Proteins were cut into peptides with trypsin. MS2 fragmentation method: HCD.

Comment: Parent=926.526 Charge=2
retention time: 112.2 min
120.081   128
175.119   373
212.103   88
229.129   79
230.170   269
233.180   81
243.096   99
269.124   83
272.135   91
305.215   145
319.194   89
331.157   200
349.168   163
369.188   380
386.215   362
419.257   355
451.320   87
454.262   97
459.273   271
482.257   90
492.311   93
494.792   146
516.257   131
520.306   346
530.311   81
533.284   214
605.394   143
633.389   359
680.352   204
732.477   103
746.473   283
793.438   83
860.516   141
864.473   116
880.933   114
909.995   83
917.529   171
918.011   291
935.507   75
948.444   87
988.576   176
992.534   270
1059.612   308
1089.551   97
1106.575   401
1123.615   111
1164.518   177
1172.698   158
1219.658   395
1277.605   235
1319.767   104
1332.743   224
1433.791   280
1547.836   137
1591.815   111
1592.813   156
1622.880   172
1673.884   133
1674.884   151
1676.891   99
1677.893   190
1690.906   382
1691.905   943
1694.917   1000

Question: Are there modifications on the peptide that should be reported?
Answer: Yes, namely a TMTpro tag on the N-terminus.

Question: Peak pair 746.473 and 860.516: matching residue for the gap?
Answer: The gap comes to 114.043. The residue that fits is asparagine (N), residue mass 114.043.

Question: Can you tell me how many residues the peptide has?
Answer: The peptide has 14 residues.

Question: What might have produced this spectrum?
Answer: [TMTpro]-NTLLNGAAIFFPNR
Probability correct: 99%

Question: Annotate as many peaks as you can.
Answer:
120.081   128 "immonium F"
175.119   373 "y1"
212.103   88 "int(PN)"
229.129   79 "?"
230.170   269 "?"
233.180   81 "?"
243.096   99 "?"
269.124   83 "?"
272.135   91 "y2-NH3"
305.215   145 "whole tag"
319.194   89 "?"
331.157   200 "?"
349.168   163 "?"
369.188   380 "y3-NH3"
386.215   362 "y3"
419.257   355 "b1"
451.320   87 "?"
454.262   97 "?"
459.273   271 "?"
482.257   90 "?"
492.311   93 "a2"
494.792   146 "?"
516.257   131 "y4-NH3"
520.306   346 "b2"
530.311   81 "?"
533.284   214 "y4"
605.394   143 "a3"
633.389   359 "b3"
680.352   204 "y5"
732.477   103 "?"
746.473   283 "b4"
793.438   83 "y6"
860.516   141 "b5"
864.473   116 "y7"
880.933   114 "?"
909.995   83 "?"
917.529   171 "b6"
918.011   291 "p-NH3(2+)"
935.507   75 "y8"
948.444   87 "?"
988.576   176 "b7"
992.534   270 "y9"
1059.612   308 "b8"
1089.551   97 "y10-NH3"
1106.575   401 "y10"
1123.615   111 "?"
1164.518   177 "?"
1172.698   158 "b9"
1219.658   395 "y11"
1277.605   235 "?"
1319.767   104 "b10"
1332.743   224 "y12"
1433.791   280 "y13"
1547.836   137 "?"
1591.815   111 "?"
1592.813   156 "?"
1622.880   172 "?"
1673.884   133 "?"
1674.884   151 "?"
1676.891   99 "?"
1677.893   190 "?"
1690.906   382 "?"
1691.905   943 "?"
1694.917   1000 "?"

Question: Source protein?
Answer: Zinc finger ZZ-type and EF-hand domain-containing protein 1 (ZZEF1, O43149, Homo sapiens), residues 858 to 871.

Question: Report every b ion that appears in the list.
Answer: b1, b2, b3, b4, b5, b6, b7, b8, b9 and b10.